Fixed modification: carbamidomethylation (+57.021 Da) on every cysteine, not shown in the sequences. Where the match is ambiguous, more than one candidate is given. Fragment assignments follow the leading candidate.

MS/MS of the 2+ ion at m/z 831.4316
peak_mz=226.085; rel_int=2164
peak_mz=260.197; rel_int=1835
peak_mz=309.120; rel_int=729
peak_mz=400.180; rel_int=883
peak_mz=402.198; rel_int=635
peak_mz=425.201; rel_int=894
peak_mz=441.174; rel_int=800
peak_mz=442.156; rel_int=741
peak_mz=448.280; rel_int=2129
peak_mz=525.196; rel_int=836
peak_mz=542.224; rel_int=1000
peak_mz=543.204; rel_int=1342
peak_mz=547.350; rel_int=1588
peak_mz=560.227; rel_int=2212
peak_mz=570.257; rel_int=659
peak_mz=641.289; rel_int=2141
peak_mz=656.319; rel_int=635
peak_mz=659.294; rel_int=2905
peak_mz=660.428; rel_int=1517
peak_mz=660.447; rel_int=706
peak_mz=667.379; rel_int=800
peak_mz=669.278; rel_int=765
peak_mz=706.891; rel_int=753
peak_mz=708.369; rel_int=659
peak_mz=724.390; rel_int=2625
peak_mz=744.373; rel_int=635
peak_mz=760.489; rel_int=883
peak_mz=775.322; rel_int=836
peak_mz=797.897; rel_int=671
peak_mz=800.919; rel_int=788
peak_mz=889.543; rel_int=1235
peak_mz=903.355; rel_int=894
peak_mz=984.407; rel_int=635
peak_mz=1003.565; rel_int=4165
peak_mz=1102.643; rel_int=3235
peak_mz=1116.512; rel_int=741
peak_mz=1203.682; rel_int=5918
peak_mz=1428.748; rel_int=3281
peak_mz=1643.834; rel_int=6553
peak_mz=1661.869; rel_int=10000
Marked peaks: y2 = 260.197; y4 = 448.280; y5 = 547.350; y6 = 660.428; y9 = 1003.565; y10 = 1102.643; y11 = 1203.682; b5 = 560.227; b6 = 659.294; b8 = 903.355; y13-NH3 = 1428.748; b4-H2O = 441.174; b4-NH3 = 442.156; b5-H2O = 542.224; b5-NH3 = 543.204; b6-H2O = 641.289
Best match: SENQTVDEVIVTSIK
How sure: 99%
Alternatives: none
Mods: none | Molecular formula: C70H120N18O28 | Error: -2.0 ppm | Explained intensity: 49% | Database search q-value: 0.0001 | Protein match: TonB-dependent receptor (CCNA_02895, A0A0H3CBQ7) | Residues: 45-59 | Organism: Caulobacter vibrioides | Neutral mass: 1660.849 Da

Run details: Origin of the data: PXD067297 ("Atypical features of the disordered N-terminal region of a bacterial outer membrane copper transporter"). Source species: Caulobacter vibrioides NA1000. Experimental condition: strain: NA1000; medium: PYE. The peptides come from proteins digested with trypsin. MS used: timsTOF Pro.